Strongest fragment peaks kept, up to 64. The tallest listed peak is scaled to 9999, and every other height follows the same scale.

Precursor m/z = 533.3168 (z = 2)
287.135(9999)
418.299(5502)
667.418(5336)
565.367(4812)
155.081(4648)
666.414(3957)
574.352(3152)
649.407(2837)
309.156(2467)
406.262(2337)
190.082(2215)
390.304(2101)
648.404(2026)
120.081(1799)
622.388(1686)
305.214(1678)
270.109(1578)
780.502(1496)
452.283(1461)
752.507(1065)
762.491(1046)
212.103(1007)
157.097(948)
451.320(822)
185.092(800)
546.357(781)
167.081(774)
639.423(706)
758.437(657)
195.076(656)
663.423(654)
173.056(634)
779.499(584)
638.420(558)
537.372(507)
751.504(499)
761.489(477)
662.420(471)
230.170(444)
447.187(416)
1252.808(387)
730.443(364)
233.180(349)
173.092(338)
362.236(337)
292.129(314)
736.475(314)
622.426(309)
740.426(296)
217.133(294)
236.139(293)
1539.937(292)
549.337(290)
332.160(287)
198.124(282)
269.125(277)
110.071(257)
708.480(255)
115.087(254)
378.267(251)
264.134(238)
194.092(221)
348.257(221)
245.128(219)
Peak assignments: y2 (190.082); y3 (287.135); b1 (418.299); b2 (565.367); b3 (666.414); b4 (779.499); y2-17 (173.056); y3-18 (269.125); y3-17 (270.109); b3-18 (648.404); b4-18 (761.489); a1 (390.304); a2 (537.372); a3 (638.420); a4 (751.504); internal PG (155.081); imm F (120.081); cleaved tag (305.214)
Proposed sequence: (+304.21)-IFTLPGN
How sure: 0.95
Next best: nothing close
PTMs: a TMTpro tag on the N-terminus | Precursor error: -0.0 ppm | Organism: Rattus norvegicus | Neutral mass: 1064.619 Da | Termini: one end was not made by the enzyme | Residues the ladder does not order: G6-N7

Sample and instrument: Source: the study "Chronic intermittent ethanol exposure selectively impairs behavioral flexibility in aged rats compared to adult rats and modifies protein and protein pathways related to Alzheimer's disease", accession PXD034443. Organism: Rattus norvegicus. Sample conditions: material: hippocampus; time: aged (70 weeks old at start); tmt mix: ethanol gavage and water gavage rats; fraction: 5. Enzymatic digestion was performed using trypsin. Spectrometer: Q Exactive HF.